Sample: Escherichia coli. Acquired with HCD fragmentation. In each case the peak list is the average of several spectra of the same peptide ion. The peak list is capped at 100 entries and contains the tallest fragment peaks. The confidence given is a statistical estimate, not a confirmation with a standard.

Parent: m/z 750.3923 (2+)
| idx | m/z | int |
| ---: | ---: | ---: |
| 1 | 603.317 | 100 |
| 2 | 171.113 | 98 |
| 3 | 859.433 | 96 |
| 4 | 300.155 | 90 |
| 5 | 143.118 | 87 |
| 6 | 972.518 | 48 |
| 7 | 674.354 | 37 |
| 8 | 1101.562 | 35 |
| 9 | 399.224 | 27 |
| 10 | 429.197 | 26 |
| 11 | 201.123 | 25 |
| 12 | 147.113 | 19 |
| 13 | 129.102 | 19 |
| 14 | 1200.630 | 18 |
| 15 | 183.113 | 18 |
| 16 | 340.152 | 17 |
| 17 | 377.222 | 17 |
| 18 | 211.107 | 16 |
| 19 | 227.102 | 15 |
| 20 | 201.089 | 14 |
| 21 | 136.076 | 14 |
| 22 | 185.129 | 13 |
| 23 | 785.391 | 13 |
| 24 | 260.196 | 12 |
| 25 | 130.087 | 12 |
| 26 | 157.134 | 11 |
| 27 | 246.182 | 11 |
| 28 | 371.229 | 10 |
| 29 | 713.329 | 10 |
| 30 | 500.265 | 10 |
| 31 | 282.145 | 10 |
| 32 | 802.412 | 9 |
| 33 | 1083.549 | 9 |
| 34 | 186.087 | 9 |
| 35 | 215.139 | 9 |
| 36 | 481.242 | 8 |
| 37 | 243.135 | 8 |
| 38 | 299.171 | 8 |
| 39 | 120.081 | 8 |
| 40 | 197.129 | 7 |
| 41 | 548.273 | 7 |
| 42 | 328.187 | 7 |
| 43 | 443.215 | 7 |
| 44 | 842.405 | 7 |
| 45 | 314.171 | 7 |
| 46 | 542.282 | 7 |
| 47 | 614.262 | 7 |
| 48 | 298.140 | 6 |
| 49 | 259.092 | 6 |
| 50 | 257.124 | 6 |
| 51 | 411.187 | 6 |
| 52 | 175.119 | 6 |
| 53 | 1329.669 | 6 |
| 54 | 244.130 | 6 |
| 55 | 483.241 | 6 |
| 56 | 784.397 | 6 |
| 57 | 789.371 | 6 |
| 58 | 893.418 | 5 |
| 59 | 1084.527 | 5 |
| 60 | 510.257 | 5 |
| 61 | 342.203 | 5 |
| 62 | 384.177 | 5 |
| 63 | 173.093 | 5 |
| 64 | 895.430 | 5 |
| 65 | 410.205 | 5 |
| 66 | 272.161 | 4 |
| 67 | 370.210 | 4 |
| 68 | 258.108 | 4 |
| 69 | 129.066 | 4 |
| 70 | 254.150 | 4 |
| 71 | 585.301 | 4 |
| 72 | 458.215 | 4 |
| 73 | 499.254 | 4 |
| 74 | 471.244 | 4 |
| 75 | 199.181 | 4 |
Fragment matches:
147.113: y1 +K
246.182: y2 +V
377.222: y3 +M
603.317: y5 +PE
674.354: y6 +A
802.412: y7 +Q
859.433: y8 +G
972.518: y9 +I
1101.562: y10 +E
1200.630: y11 +V
1329.669: y12 +E
171.113: b2 +AV
300.155: b3 +E
399.224: b4 +V
129.102: y1-H2O
130.087: y1-NH3
585.301: y5-H2O
784.397: y7-H2O
785.391: y7-NH3
842.405: y8-NH3
1083.549: y10-H2O
1084.527: y10-NH3
542.282: y10-H2O^2
282.145: b3-H2O
510.257: b5-H2O
143.118: a2
272.161: a3
371.229: a4
186.087: int(GQ)
215.139: int(EI-CO)
227.102: int(PE)
243.135: int(EI)
257.124: int(GQA)
298.140: int(APE)
299.171: int(IGQ)
328.187: int(VEV)
342.203: int(VEI)
370.210: int(IGQA)
471.244: int(EVEI)
Possible identities:
1. AVEVEIGQAPEMVK	very strong, 99%
Modifications: none
Chemical formula: C65H110N16O22S
Calculated monoisotopic mass: 1498.7701 Da
Bonds covered: 11 of 13